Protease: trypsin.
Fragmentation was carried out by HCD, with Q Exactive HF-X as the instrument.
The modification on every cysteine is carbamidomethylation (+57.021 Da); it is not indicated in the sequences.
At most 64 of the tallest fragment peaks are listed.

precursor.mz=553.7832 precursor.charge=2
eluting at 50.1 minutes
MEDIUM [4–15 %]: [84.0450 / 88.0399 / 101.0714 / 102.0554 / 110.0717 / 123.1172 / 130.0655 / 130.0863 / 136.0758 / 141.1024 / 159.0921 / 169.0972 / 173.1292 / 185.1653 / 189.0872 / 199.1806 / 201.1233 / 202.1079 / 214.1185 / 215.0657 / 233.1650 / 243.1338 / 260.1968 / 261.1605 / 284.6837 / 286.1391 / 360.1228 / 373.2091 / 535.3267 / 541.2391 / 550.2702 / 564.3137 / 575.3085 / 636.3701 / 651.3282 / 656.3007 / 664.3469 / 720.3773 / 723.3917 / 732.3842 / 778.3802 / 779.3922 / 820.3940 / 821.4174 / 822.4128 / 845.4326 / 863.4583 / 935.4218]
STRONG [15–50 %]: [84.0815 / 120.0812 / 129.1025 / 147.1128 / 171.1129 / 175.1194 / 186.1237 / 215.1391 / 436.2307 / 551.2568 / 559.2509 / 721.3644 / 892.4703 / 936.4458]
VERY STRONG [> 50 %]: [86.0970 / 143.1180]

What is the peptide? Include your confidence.
#1 AVDTGINGFGR	almost certain

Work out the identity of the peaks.
a2 = 143.1180 | immonium L/I = 86.0970 | b2 = 171.1129 | immonium F = 120.0812 | y4 = 436.2307 | y9 = 936.4458 | y1 = 175.1194 | y8 = 821.4174 | b3 = 286.1391 | y7 = 720.3773 | immonium D = 88.0399 | y5 = 550.2702

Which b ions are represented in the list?
b2 and b3.